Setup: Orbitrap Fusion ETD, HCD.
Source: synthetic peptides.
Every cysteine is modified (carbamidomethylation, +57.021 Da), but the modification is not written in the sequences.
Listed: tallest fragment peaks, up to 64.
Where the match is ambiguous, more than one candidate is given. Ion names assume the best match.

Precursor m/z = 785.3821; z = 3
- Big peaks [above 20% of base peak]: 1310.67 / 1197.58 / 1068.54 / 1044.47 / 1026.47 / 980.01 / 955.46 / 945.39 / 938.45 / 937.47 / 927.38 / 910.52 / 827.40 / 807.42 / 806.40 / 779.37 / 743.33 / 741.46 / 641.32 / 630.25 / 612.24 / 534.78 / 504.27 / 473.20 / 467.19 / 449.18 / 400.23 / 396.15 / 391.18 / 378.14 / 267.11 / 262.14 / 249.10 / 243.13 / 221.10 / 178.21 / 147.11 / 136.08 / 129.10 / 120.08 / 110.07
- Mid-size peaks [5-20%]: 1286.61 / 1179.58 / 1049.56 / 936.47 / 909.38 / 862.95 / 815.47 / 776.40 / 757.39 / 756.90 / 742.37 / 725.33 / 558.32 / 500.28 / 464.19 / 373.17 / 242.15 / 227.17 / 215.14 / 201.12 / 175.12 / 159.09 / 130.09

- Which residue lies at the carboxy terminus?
  Lysine (K)

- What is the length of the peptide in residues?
  Residue count: 19.

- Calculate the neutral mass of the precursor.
  Neutral mass: 2353.124 Da; formula: (m/z − 1.00728) × 3.

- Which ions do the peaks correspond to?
  - y1, 147.11
- y2, 262.14
- y3, 391.18
- y4, 504.27
- y5, 641.32
- y6, 827.40
- y7, 955.46
- y8, 1068.54
- y8++, 534.78
- y9, 1197.58
- y10, 1310.67
- y13++, 806.40
- y14++, 862.95
- y16++, 980.01
- y18+++, 742.37
- b2, 267.11
- b3, 396.15
- b4, 467.19
- b5, 630.25
- b6, 743.33
- b8, 945.39
- b8++, 473.20
- b9, 1044.47
- y1-H2O, 129.10
- y1-NH3, 130.09
- y3-H2O, 373.17
- y7-NH3, 938.45
- y9-H2O, 1179.58
- b2-H2O, 249.10
- b3-H2O, 378.14
- b4-H2O, 449.18
- b5-H2O, 612.24
- b6-H2O, 725.33
- b8-H2O, 927.38
- b8-H2O++, 464.19
- p-H2O+++, 779.37
- int LS, 201.12
- int IE-CO, 215.14
- int LQ, 242.15
- int IE, 243.13
- immonium H, 110.07
- immonium Y, 136.08
- immonium W, 159.09

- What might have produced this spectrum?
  {"EHEAYLSDVIELQWHLEDK": "99%"}